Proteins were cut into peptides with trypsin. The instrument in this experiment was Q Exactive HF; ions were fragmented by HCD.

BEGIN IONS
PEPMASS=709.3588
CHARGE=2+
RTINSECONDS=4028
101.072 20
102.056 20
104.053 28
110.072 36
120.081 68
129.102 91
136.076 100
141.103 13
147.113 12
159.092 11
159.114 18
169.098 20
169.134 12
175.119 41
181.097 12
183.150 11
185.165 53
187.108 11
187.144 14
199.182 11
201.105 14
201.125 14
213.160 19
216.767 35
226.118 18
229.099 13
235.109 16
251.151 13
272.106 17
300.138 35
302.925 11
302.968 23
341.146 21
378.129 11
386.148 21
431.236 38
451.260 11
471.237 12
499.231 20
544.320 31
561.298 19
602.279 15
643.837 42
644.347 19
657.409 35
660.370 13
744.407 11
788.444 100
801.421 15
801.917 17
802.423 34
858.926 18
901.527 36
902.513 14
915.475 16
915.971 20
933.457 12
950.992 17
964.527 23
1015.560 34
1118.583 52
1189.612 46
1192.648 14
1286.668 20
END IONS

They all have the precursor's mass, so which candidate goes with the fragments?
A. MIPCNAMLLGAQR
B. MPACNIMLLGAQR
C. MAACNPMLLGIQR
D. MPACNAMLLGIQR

Answer: B
Matched b and y ions: 7 for A, 14 for B, 3 for C and 10 for D.

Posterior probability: 0.99
Fragment ions:
ion	m/z
y1	175.119
y4	431.236
y5	544.320
y6	657.409
y7	788.444
y8	901.527
y8(2+)	451.260
y9	1015.560
y10	1118.583
y11	1189.612
y12	1286.668
y12(2+)	643.837
b2	229.099
b3	300.138
a2	201.105
int. PAC	272.106
int. PACN	386.148
int. PACNI	499.231
Imm-Q	101.072
Imm-M	104.053